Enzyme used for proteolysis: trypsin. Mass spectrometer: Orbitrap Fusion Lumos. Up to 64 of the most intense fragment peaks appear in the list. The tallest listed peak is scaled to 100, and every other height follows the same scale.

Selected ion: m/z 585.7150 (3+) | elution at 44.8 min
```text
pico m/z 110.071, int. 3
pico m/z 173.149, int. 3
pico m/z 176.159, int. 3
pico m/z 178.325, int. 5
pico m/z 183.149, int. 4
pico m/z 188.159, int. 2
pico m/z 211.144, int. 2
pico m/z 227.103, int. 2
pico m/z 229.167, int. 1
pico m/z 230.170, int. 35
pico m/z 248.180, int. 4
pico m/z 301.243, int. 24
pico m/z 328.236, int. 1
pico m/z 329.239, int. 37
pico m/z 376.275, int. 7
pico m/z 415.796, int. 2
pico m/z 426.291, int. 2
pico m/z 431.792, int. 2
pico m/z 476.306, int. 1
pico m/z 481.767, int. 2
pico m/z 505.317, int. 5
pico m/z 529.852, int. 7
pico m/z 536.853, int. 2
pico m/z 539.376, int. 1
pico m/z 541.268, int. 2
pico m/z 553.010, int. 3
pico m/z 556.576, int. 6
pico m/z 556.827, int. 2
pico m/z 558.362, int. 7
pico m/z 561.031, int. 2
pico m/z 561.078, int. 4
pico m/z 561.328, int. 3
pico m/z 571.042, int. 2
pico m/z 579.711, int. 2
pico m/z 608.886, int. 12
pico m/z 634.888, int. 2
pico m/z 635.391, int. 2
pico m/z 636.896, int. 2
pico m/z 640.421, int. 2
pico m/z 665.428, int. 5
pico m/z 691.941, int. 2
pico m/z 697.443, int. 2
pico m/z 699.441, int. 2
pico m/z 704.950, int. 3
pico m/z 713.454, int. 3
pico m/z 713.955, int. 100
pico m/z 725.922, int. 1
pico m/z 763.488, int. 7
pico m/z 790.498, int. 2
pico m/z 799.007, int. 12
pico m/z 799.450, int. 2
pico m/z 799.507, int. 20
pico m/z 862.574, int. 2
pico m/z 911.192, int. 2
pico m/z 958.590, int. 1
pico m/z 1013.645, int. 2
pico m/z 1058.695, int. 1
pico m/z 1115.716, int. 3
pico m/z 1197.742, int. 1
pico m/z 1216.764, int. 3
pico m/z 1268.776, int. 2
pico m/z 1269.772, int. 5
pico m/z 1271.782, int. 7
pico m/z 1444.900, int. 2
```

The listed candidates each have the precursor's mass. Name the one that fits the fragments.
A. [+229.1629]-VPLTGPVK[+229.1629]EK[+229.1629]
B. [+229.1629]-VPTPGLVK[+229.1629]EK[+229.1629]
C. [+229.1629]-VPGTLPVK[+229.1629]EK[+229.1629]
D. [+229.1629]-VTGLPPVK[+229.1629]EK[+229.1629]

It's A: [+229.1629]-VPLTGPVK[+229.1629]EK[+229.1629]. Matched b and y fragment ions: 17 for A, 8 for B, 11 for C and 9 for D.

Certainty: 0.99
Matched peaks: 183.15 -> int(PL-CO), 211.14 -> int(PL), 230.17 -> cleaved tag, 301.24 -> a1, 329.24 -> b1, 376.28 -> y1, 426.29 -> b2, 431.79 -> y3^2+, 476.31 -> y9^3+, 505.32 -> y2, 529.85 -> y5^2+, 539.38 -> b3, 558.36 -> y6^2+, 579.71 -> parent-H2O^3+, 608.89 -> y7^2+, 640.42 -> b4, 665.43 -> y8^2+, 697.44 -> b5, 704.95 -> y9-H2O^2+, 713.96 -> y9^2+, 862.57 -> y3, 1058.70 -> y5, 1115.72 -> y6, 1216.76 -> y7